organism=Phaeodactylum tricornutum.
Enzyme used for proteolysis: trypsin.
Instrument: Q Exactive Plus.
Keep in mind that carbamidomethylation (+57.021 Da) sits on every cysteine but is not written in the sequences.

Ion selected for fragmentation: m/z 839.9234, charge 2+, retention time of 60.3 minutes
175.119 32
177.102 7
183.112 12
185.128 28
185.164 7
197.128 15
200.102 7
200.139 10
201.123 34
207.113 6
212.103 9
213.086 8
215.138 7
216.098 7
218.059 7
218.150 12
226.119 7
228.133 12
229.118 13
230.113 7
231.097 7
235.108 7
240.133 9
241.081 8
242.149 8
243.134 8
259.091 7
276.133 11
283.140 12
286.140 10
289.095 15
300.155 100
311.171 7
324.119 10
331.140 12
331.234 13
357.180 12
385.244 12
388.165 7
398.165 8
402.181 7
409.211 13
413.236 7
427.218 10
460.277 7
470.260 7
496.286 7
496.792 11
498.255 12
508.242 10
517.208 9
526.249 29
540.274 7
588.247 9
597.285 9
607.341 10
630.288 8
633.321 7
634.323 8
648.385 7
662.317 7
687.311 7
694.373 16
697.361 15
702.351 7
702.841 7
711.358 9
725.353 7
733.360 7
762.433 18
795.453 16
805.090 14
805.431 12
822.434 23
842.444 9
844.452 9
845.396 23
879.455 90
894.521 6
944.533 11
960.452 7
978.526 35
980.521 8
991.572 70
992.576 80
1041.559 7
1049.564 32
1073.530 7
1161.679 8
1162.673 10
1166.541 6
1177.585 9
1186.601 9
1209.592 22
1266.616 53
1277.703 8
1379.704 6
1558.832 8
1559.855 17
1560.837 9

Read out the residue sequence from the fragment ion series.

Precursor m/z 839.9234 at 2+ works out to 1677.832 Da neutral mass.

Start at 19.018 (water plus a proton) and follow the y series from the C-terminus:
y2 218.150: +199.132 = a mass that would fit A + K
y3 331.234: +113.084 = L/I
y4 460.277: +129.043 = E
y5 607.341: +147.064 = F
y6 694.373: +87.032 = S
y 822.434: +128.061 = a mass that would fit Q, or A + G
y 879.455: +57.021 = G
y 978.526: +99.071 = V
y 1049.564: +71.038 = A
y 1209.592: +160.028 = C(+57.02)
y 1266.616: +57.024 = G
y 1379.704: +113.088 = L/I
Beyond the last y ion, up to the whole peptide (MH+): 299.14 = unidentified residues

b ladder (N-terminus first), start = proton (1.007):
b2 185.128: +184.121 = a mass that would fit A + L/I
b3 300.155: +115.027 = D
b4 413.236: +113.081 = L/I
b5 470.260: +57.024 = G
b6 630.288: +160.028 = C(+57.02)

Reading, N- to C-terminus: <184.121>DLGCAVG<128.061>SFEL<199.132> (unresolved stretches are given as masses). L = Leu or Ile.

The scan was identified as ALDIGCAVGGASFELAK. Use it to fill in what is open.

AL weighs 184.121, for the gap of 184.121.
GA weighs 128.059, for the gap of 128.061.
AK weighs 199.132, for the gap of 199.132.
Calculated mass 1677.840 Da; observed 1677.832 Da.

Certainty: confident, 99%
Assignments: 185.128 b2 | 200.139 y2-H2O | 201.123 y2-NH3 | 216.098 internal GAS | 218.150 y2 | 228.133 internal AVG | 286.140 internal DIG | 289.095 internal GCA | 300.155 b3 | 331.140 internal IGC | 331.234 y3 | 385.244 a4 | 388.165 internal GCAV | 402.181 internal IGCA | 413.236 b4 | 460.277 y4 | 470.260 b5 | 607.341 y5 | 630.288 b6 | 694.373 y6 | 822.434 y8 | 879.455 y9 | 978.526 y10 | 1049.564 y11 | 1209.592 y12 | 1266.616 y13 | 1379.704 y14